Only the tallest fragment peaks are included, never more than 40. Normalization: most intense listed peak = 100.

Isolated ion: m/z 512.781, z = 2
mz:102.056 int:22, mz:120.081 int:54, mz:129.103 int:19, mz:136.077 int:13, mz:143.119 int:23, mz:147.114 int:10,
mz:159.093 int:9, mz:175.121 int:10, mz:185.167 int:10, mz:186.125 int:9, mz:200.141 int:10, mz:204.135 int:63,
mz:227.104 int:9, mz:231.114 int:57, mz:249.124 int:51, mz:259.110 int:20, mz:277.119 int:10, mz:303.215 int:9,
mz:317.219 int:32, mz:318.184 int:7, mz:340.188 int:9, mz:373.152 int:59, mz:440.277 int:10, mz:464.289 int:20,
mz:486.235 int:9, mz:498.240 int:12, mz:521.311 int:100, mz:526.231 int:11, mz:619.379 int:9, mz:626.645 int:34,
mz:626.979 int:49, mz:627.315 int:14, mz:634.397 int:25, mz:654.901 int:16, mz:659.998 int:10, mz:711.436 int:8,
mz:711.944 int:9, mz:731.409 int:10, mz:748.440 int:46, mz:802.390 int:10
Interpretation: EFNLGFLGK, probability 99%
Modifications: none; Explained intensity: 62%; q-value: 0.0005; Protein match: Branched-chain amino acid transport system / permease component (DEACI_0433, A0A8S0WL35); Location: 298-306; Residues whose order the peaks leave open: E1-F2
Fragment matches:
- 102.06: a1+
- 120.08: imm. F
- 129.10: y1-H2O+
- 147.11: y1+
- 186.13: y2-H2O+
- 204.14: y2+
- 249.12: a2+
- 259.11: b2-H2O+
- 277.12: b2+
- 317.22: y3+
- 318.18: LGF internal
- 373.15: b3-H2O+
- 464.29: y4+
- 486.24: b4-H2O+
- 521.31: y5+
- 634.40: y6+
- 731.41: y7-NH3+
- 748.44: y7+

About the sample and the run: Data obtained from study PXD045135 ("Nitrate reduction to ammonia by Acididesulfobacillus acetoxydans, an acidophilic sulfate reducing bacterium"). The specimen is from Acididesulfobacillus acetoxydans. Sample details: strain: DSM 29876; material: cells; medium: anoxic basal medium with glycerol and yeast extract; time: mid-exponential phase; treatment: sulfate as electron acceptor (20 mM sulfate). Peptides were generated by digestion with trypsin. The measurements used Orbitrap Exploris 480 as the mass spectrometer and HCD for fragmentation.